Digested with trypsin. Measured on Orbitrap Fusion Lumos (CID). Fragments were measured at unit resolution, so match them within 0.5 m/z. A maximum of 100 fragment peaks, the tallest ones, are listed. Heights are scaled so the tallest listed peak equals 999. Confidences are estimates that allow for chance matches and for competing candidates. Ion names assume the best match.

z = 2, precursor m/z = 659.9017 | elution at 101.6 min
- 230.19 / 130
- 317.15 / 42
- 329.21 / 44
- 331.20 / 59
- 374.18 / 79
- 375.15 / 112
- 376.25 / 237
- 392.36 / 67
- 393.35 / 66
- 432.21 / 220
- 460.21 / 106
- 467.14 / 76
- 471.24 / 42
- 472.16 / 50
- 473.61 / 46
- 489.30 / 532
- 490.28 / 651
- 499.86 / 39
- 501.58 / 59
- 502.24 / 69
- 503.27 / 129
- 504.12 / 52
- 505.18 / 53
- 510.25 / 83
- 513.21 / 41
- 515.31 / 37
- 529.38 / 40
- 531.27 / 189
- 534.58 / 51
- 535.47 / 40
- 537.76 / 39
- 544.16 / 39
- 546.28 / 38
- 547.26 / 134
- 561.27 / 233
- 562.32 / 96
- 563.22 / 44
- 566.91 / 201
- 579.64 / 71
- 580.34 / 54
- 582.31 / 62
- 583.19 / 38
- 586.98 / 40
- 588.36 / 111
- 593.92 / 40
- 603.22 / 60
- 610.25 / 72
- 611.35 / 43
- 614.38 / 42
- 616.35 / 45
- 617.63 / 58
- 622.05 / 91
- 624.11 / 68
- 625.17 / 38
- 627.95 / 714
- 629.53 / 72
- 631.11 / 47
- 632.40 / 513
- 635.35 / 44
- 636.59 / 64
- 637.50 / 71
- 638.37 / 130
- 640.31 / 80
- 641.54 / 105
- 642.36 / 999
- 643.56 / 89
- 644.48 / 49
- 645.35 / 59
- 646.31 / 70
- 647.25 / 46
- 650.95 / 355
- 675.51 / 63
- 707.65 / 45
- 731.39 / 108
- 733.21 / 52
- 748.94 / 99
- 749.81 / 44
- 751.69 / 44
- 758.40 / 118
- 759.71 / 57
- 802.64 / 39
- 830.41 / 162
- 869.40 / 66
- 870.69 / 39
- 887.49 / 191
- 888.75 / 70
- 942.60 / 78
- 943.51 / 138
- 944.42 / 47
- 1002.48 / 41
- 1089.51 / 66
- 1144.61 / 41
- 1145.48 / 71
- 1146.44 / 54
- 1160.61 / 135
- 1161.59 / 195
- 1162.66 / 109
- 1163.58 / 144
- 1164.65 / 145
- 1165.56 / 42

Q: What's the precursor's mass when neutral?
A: It is 1317.789 Da, since (m/z − 1.00728) × 2 gives that value.

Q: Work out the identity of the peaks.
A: 317.15 (b1) | 376.25 (y1) | 432.21 (b2) | 489.30 (y2) | 561.27 (b3) | 562.32 (b3+i) | 588.36 (y3) | 642.36 (b4-H2O or y4-NH3) | 650.95 (precursor-H2O²⁺) | 731.39 (b5) | 758.40 (y5) | 830.41 (b6) | 887.49 (y6) | 943.51 (b7) | 944.42 (b7+i) | 1002.48 (y7)

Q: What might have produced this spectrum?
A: {"(+229.16)-SDEVAVLK(+229.16)": 0.95}